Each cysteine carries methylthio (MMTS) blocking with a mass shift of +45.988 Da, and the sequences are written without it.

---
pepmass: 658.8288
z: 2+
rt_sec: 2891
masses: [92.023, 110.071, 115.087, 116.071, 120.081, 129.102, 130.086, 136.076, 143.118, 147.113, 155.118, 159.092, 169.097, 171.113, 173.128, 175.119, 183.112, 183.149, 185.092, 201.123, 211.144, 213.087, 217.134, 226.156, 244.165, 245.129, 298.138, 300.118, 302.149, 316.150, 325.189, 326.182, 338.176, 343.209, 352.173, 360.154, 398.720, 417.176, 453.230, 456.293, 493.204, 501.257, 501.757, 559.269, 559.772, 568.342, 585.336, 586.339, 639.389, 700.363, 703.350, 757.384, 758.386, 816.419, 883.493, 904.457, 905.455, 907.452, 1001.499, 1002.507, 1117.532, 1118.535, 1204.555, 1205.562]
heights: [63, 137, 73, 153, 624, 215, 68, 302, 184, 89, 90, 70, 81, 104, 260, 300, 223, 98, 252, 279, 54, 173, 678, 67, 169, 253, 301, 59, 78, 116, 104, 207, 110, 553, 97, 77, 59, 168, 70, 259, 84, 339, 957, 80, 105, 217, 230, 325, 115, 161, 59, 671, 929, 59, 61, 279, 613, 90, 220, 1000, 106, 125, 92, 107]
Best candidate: LSDPFGDELPAR
Chance of being right: 99%
Molecular formula: C58H89N15O20
Theoretical neutral mass: 1315.6408 Da
Precursor error: +1.7 ppm
Bonds covered: 9 of 11
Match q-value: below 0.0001
Protein match: Aconitate hydratase, mitochondrial (LOC103510188, A0A3Q0IZI1)
Location: 530-541
Precursor neutral mass: 1315.643 Da
Stretches of unproven order: L1-S2, P10-A11
Assigned peaks:
- y7, 757.384
- Imm-F, 120.081
- y3, 343.209
- y9++, 501.257
- b3-H2O, 298.138
- y1, 175.119
- b2, 201.123
- y8, 904.457
- a2, 173.128
- y4, 456.293
- y5, 585.336
- b2-H2O, 183.112
- y9, 1001.499
- y3-NH3, 326.182
- int DPFG, 417.176
- y6, 700.363
- b3, 316.150
- int PFG, 302.149
- int DPF, 360.154
- int SDP, 300.118

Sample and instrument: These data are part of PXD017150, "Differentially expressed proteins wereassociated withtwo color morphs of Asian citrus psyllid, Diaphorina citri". The sample was taken from Diaphorina citri. The digesting enzyme was trypsin. Instrument of acquisition: Q Exactive.